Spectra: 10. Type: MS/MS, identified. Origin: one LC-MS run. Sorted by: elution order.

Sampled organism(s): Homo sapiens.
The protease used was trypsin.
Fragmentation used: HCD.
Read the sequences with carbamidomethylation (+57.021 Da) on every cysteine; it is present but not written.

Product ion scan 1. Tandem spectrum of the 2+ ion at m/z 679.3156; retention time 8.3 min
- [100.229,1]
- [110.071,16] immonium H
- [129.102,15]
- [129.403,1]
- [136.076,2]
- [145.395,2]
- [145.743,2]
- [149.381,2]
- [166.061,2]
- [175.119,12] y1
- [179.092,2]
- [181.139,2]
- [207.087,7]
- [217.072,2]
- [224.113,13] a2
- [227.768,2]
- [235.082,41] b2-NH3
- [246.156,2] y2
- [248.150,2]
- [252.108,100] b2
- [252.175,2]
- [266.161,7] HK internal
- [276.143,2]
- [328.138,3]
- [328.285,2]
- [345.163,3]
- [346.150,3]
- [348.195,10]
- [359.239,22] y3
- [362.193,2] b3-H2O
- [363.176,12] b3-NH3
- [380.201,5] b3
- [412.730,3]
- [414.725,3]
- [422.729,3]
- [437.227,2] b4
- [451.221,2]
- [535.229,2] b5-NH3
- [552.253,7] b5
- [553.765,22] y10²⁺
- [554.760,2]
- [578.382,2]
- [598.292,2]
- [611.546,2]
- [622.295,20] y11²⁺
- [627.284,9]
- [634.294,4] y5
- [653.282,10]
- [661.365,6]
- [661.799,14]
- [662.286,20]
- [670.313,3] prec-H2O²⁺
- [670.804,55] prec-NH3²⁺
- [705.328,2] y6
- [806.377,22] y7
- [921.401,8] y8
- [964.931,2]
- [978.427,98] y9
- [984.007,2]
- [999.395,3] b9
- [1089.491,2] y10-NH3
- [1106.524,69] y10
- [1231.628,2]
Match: NHKGDTACDLAR (prob. 99%)
Mods: only the fixed ones
Bond coverage: 10 of 11

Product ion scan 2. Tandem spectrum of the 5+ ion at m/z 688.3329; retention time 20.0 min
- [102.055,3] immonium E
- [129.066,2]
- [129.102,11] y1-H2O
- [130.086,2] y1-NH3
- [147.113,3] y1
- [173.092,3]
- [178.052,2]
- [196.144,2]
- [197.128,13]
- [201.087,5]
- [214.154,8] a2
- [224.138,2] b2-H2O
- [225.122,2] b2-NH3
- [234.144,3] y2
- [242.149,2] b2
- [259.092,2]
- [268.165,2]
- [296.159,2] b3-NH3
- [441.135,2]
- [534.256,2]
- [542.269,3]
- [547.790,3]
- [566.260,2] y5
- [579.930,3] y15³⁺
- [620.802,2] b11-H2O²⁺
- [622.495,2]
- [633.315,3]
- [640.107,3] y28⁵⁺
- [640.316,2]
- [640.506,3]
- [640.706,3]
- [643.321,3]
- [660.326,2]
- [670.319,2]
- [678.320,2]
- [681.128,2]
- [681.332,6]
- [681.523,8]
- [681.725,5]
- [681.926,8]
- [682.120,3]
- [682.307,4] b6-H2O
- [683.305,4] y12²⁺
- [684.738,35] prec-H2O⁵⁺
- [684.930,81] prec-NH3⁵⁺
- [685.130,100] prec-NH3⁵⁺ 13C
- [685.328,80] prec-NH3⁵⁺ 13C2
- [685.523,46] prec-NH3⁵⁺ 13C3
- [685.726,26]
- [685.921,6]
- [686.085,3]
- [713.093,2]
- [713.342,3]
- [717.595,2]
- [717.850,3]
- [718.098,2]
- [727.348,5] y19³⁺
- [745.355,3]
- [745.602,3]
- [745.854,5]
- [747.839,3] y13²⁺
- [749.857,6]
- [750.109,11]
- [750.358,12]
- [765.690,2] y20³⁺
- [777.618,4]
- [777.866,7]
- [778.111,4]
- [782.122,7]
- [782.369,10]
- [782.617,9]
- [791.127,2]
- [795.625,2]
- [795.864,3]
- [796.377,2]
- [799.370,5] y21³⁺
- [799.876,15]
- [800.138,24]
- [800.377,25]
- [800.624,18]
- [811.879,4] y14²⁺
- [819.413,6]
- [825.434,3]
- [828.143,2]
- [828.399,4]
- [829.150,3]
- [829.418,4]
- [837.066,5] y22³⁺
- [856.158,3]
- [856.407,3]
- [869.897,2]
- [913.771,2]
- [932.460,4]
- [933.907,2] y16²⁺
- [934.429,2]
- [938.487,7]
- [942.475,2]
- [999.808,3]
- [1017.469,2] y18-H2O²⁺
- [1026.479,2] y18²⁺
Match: QLAEEETKITDKGKEDKENRDQSAQCTASK (prob. 90%)
Mods: only the fixed ones
Bond coverage: 14 of 29

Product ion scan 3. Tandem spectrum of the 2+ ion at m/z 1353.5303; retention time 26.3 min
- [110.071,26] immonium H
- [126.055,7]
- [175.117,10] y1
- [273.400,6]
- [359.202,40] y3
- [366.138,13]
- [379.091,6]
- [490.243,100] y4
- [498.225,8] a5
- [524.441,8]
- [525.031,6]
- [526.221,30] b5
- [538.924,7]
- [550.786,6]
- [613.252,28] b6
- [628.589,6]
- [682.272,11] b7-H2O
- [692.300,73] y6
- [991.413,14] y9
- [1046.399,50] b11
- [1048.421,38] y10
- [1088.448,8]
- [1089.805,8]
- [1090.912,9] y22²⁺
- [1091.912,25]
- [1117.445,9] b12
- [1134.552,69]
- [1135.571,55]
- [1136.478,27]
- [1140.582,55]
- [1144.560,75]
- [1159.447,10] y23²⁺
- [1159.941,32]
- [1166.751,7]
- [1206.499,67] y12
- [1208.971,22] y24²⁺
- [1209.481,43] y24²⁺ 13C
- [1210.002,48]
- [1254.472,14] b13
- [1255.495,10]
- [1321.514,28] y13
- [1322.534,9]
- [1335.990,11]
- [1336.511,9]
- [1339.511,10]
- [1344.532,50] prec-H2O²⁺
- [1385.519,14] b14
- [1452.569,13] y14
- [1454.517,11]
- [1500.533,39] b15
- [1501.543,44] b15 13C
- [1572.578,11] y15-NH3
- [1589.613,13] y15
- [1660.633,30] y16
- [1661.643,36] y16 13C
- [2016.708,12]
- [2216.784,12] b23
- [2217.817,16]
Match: SSDVHSSGSSDAHMDASGPSDSDMPSR (prob. 99%)
Mods: none
Bond coverage: 15 of 26

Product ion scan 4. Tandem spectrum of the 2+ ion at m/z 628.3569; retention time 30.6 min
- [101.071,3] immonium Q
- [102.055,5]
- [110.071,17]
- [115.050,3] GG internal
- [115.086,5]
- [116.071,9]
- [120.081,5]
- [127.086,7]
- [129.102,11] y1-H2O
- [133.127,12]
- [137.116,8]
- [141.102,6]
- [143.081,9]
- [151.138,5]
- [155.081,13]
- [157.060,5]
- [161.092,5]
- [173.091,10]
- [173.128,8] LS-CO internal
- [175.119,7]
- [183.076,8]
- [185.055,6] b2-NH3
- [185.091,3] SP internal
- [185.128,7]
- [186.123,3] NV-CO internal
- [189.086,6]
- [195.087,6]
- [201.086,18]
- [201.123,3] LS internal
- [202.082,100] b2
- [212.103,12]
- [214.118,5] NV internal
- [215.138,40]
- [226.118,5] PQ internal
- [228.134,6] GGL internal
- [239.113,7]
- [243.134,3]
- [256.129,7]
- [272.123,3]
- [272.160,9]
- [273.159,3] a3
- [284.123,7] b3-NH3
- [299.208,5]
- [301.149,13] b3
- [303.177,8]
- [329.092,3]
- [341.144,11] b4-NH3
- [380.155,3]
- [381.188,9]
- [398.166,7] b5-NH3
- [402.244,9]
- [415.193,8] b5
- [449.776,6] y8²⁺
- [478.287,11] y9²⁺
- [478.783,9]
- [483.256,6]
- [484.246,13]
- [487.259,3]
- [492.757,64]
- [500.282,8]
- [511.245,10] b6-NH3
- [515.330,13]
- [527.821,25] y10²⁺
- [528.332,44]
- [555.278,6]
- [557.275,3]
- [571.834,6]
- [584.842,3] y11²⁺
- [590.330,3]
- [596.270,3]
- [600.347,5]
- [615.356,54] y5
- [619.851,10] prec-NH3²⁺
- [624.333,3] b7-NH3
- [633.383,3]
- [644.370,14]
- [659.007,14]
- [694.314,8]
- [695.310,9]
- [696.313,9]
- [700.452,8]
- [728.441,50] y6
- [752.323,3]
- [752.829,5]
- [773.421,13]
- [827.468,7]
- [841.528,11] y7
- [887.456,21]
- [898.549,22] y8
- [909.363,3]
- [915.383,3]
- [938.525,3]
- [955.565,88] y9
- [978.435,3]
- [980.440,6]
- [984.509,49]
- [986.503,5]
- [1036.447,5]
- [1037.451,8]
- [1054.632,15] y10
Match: SNVGGLLSPQRK (prob. 99%)
Mods: none
Bond coverage: 7 of 11
Looks chimeric with: EAAPNEELVQR/2 at m/z 628.32, with y1 175.119, b2 201.086, b3 272.123, y2 303.177, y3 402.244, y4 515.330, y5 644.370, y7 887.456, y8 984.509

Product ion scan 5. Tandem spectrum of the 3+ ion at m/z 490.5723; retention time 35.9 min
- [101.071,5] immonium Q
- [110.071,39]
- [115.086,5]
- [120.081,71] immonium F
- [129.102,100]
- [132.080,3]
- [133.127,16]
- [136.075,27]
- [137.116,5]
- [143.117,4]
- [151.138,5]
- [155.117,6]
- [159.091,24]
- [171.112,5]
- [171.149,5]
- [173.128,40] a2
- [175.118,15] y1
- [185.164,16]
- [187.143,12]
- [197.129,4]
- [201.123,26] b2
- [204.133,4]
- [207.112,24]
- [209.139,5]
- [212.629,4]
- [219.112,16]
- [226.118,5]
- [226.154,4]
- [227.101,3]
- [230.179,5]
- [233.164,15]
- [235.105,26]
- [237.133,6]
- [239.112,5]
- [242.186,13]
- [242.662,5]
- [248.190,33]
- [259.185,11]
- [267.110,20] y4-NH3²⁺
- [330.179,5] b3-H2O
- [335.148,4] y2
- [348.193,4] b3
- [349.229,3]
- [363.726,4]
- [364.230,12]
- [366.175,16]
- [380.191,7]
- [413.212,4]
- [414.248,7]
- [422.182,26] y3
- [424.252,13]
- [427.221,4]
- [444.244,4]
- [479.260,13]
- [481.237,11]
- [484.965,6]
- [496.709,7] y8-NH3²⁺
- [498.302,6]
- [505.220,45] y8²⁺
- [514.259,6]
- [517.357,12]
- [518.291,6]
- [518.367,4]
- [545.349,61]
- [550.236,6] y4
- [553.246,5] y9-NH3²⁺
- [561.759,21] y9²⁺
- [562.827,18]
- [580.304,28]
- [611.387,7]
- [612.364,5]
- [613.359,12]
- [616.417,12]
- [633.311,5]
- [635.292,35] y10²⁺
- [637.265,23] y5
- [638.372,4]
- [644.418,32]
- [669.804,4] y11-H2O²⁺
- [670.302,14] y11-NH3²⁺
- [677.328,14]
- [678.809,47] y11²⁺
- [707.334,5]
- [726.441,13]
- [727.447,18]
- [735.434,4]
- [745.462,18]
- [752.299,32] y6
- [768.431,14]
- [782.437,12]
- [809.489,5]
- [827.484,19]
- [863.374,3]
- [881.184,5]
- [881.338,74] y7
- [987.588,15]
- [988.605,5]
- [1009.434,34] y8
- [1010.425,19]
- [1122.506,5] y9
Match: LSFLKEDSQSCR (prob. 99%)
Mods: only the fixed ones
Bond coverage: 11 of 11

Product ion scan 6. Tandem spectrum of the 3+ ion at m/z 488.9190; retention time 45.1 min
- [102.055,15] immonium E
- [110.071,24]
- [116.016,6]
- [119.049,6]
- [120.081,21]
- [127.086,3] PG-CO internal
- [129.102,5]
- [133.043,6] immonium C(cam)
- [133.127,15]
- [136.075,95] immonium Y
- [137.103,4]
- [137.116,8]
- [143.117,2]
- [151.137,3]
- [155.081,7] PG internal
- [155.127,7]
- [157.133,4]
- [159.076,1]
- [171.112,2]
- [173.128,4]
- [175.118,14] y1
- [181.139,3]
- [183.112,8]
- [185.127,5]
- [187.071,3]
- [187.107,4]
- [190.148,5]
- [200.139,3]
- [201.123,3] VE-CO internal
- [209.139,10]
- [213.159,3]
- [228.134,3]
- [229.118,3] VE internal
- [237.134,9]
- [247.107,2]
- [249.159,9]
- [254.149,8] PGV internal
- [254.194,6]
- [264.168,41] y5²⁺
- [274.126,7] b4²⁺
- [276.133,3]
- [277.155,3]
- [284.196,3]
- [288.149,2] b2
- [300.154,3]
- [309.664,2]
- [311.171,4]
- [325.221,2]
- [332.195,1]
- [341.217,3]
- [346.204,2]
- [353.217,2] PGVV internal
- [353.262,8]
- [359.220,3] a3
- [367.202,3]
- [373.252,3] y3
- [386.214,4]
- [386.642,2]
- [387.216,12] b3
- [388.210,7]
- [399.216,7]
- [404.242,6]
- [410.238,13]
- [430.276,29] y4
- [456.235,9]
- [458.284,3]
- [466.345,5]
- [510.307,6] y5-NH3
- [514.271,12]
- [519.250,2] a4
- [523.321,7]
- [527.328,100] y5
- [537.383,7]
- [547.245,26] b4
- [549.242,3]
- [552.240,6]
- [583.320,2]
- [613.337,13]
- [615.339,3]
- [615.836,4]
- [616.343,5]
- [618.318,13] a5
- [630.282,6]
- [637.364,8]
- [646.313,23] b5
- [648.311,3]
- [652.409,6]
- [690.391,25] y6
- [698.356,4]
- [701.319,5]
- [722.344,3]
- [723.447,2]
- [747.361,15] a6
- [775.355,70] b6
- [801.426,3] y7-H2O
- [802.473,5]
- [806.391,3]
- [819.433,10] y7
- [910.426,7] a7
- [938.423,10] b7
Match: RMVCVEYPGVVR (prob. 99%)
Mods: only the fixed ones
Bond coverage: 9 of 11

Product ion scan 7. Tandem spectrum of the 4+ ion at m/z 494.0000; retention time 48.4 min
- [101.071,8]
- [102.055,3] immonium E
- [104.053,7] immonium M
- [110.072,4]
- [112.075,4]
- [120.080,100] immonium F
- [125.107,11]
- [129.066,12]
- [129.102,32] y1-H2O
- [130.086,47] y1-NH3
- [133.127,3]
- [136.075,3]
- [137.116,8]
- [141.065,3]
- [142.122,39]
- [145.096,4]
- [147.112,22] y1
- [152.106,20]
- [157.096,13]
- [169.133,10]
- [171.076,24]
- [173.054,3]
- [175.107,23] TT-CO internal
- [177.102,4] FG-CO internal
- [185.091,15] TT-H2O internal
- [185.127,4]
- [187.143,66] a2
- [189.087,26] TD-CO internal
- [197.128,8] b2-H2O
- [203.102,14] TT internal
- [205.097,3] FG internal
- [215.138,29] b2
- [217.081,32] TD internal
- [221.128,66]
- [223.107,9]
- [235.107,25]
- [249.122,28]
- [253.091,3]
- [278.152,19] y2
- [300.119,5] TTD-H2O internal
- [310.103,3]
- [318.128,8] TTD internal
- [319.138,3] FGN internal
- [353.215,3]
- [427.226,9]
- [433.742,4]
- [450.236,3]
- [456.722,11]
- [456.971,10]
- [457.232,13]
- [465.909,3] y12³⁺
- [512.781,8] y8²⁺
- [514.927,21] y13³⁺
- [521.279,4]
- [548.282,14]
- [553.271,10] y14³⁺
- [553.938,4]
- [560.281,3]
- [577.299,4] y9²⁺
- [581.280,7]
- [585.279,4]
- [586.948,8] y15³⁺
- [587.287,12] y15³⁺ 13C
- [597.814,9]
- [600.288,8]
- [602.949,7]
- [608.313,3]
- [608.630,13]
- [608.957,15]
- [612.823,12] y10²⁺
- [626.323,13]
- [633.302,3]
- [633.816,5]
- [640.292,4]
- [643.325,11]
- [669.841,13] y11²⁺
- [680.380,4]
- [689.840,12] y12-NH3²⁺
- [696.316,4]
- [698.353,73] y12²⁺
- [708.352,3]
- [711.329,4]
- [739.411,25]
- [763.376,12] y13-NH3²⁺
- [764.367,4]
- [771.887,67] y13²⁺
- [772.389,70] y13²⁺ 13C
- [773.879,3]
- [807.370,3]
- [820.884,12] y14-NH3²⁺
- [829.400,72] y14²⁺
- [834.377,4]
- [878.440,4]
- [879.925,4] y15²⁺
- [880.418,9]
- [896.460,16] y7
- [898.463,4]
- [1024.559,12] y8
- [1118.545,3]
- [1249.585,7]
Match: LTTDFGNAEKTDRFVMK (prob. 99%)
Mods: none
Bond coverage: 11 of 16

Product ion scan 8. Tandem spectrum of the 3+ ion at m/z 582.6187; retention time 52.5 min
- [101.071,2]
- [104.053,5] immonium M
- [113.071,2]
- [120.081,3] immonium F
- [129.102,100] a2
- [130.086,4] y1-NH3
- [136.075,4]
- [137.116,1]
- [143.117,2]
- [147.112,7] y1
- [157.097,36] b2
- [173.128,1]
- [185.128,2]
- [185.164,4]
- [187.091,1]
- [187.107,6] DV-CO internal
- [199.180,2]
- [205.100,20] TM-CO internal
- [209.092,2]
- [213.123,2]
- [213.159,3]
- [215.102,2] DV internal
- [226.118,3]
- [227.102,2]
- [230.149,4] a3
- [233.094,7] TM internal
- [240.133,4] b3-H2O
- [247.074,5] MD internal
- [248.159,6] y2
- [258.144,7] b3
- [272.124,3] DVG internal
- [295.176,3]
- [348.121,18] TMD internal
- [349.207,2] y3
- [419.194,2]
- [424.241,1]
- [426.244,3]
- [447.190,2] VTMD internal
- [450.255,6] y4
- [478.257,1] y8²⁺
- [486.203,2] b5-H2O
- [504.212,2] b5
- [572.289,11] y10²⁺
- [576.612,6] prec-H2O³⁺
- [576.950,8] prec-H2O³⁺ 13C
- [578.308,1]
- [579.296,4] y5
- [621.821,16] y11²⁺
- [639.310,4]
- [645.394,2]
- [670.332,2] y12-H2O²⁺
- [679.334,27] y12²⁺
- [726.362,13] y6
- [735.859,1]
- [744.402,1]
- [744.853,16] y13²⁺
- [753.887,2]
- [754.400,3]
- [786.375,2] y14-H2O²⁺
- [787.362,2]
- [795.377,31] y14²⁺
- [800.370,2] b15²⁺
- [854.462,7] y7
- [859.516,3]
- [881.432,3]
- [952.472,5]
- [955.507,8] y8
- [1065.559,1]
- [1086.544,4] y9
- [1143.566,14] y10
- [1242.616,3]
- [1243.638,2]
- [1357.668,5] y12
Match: GVTMDVGMTKFETTTK (prob. 99%)
Mods: none
Bond coverage: 14 of 15

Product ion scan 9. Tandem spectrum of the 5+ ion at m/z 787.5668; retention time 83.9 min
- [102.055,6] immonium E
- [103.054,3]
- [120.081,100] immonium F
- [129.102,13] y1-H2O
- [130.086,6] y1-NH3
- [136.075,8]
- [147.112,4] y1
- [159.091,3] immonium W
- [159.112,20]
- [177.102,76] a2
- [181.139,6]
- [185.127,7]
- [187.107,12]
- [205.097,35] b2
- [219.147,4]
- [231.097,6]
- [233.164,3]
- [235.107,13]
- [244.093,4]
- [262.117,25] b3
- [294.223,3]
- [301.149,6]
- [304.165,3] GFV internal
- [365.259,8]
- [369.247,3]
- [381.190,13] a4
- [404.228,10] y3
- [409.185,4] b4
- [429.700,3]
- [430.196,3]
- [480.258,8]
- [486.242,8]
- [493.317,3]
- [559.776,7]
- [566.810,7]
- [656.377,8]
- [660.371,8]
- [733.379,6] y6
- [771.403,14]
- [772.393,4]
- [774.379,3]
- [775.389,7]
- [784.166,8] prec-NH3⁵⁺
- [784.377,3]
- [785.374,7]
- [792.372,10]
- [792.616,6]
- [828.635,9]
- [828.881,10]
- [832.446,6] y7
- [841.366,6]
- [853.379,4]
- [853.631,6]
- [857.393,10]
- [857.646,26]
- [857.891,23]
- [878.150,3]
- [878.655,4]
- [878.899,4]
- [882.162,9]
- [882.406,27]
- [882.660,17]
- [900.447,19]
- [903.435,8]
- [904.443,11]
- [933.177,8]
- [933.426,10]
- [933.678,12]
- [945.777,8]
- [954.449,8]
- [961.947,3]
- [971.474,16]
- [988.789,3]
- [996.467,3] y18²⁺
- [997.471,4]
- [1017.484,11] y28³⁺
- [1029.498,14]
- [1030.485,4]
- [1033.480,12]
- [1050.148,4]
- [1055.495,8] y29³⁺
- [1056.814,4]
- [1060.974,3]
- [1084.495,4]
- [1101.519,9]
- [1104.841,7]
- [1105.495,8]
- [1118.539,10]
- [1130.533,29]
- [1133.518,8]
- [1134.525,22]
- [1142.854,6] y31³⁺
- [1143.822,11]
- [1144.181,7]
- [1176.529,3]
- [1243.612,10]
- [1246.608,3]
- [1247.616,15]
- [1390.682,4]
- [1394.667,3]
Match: GFGFVDFNSEEDAKAAKEAMEDGEIDGNKVTLDWAK (prob. 90%)
Mods: none
Bond coverage: 11 of 35

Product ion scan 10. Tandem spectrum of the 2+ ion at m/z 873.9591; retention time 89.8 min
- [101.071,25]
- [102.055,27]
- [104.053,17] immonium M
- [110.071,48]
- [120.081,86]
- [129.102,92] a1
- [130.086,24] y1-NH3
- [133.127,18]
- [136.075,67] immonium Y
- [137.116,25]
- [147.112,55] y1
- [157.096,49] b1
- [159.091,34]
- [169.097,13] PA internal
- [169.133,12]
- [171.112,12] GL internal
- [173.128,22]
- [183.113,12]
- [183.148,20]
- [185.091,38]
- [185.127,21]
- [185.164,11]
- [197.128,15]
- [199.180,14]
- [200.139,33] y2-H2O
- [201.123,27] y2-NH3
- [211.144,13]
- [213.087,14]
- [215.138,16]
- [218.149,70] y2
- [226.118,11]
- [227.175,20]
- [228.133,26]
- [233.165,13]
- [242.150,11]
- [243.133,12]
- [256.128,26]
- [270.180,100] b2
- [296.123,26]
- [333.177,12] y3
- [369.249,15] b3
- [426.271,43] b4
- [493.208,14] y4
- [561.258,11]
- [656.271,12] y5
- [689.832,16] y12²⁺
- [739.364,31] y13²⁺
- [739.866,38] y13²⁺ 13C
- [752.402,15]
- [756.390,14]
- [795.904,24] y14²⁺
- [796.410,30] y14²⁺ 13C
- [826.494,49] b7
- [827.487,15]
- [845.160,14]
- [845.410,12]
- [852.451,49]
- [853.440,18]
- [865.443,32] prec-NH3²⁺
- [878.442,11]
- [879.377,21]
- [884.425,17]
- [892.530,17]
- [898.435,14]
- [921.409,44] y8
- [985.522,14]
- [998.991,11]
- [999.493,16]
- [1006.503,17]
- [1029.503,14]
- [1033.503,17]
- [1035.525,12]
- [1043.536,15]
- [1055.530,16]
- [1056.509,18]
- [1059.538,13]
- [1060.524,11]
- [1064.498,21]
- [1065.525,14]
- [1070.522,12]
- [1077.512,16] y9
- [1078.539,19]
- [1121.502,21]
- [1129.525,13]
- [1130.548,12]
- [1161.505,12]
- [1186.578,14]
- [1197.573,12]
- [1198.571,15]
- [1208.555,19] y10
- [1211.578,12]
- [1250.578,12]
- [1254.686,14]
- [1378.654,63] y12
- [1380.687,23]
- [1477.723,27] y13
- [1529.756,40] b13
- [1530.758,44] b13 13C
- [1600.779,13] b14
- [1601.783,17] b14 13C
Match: (+43.01)-LIVGLMRPPAYCDAK (prob. 90%)
Mods: carbamylation on the N-terminus
Bond coverage: 12 of 14